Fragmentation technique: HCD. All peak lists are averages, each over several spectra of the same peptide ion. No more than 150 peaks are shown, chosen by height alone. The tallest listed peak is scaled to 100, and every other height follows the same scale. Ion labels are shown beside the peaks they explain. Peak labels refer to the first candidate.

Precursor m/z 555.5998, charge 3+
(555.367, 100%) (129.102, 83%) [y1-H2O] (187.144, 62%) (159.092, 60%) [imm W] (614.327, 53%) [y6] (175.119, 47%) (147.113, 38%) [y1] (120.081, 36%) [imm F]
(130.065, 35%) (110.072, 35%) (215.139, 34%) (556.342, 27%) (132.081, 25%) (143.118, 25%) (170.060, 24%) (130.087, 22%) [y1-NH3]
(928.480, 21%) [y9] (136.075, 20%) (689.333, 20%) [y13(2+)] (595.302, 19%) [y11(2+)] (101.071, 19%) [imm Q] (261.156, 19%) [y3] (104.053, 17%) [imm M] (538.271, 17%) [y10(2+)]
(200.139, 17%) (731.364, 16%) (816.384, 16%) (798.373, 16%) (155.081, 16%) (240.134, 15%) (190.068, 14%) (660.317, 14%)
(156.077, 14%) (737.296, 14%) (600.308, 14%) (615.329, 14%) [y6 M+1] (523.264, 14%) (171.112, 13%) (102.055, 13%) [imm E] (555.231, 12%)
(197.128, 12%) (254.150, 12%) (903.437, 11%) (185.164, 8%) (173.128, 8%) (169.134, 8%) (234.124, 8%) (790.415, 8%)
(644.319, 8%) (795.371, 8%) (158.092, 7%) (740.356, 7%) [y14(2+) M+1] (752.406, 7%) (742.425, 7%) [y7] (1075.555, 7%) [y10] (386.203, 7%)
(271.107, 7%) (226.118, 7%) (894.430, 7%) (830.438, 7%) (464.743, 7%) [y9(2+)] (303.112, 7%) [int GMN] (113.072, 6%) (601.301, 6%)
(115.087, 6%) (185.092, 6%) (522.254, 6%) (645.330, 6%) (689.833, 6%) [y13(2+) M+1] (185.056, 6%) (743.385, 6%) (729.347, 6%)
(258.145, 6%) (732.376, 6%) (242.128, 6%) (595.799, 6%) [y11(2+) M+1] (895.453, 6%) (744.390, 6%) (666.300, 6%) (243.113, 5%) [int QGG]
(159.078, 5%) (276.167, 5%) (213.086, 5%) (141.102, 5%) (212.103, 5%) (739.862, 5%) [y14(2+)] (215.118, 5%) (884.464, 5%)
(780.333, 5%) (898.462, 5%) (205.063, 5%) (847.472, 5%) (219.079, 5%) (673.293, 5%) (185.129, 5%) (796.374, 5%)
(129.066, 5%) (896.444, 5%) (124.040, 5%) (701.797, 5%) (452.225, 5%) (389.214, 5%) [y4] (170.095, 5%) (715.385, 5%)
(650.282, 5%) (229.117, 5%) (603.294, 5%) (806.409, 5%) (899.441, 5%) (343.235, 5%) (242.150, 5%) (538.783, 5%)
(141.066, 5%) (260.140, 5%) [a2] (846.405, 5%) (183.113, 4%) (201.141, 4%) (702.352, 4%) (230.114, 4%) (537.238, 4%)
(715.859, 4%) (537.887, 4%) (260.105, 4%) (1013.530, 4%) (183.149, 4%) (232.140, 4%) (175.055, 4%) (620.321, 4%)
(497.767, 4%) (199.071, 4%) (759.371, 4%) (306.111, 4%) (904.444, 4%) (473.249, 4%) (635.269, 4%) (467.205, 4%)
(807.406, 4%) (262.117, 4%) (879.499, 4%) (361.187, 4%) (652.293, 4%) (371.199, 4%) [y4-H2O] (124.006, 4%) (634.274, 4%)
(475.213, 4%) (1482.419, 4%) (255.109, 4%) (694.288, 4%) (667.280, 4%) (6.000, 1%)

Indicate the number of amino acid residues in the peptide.
Number of residues: 15.

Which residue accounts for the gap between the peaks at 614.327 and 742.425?
Subtraction gives 128.098, which matches the residue mass of lysine (K) (128.095).

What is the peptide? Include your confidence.
WTGMNFGEKPQQGGK (99%)

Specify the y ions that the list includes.
y1, y3, y4, y6, y7, y9, y10, y11, y13 and y14.

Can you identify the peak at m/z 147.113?
m/z 147.113 is due to y1, that is, the last residue (K), charge 1+.

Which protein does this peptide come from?
Beta-glucuronidase (uidA, P05804), residues 588 to 602.